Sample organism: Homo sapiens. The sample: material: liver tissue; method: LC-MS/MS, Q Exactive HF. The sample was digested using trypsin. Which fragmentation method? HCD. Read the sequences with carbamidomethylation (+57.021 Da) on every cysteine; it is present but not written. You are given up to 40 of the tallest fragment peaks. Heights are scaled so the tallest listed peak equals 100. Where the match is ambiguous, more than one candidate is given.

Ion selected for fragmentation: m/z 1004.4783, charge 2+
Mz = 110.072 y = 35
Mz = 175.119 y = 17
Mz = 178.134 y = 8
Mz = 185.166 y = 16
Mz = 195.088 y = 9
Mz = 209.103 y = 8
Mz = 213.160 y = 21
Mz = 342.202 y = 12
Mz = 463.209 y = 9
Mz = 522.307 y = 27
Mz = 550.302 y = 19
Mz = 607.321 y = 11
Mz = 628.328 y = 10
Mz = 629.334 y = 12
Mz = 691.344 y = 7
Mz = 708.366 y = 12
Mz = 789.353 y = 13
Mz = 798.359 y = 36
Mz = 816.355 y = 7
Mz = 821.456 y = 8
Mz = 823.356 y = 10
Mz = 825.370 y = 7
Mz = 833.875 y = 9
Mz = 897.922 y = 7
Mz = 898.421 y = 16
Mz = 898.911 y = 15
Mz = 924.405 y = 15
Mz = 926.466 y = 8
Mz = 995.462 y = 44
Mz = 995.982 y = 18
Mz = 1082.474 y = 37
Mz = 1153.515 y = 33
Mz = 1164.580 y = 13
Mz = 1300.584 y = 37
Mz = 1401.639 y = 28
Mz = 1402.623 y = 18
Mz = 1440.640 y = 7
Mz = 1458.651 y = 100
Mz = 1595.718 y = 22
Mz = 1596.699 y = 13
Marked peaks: 110.072 -> imm(H) | 175.119 -> y1 | 185.166 -> a2 | 195.088 -> int. HG | 209.103 -> int. AH | 213.160 -> b2 | 342.202 -> b3 | 463.209 -> y3 | 522.307 -> a5 | 550.302 -> b5 | 607.321 -> b6 | 708.366 -> b7 | 789.353 -> y14-H2O++ | 798.359 -> y14++ | 823.356 -> y6 | 825.370 -> y15-NH3++ | 833.875 -> y15++ | 924.405 -> y7 | 926.466 -> b9 | 995.462 -> precursor-H2O++ | 1082.474 -> y9 | 1153.515 -> y10 | 1300.584 -> y11 | 1401.639 -> y12 | 1440.640 -> y13-H2O | 1458.651 -> y13 | 1595.718 -> y14
Proposed peptide: LVEAHGTFASATCTVCQR [probable, 90%]
PTMs: only the fixed ones
Formula: C83H134N26O28S2
Error: +5.9 ppm
Protein match: NAD-dependent protein deacetylase sirtuin-3, mitochondrial (SIRT3, Q9NTG7)
Location: 244-261
Precursor neutral mass: 2006.942 Da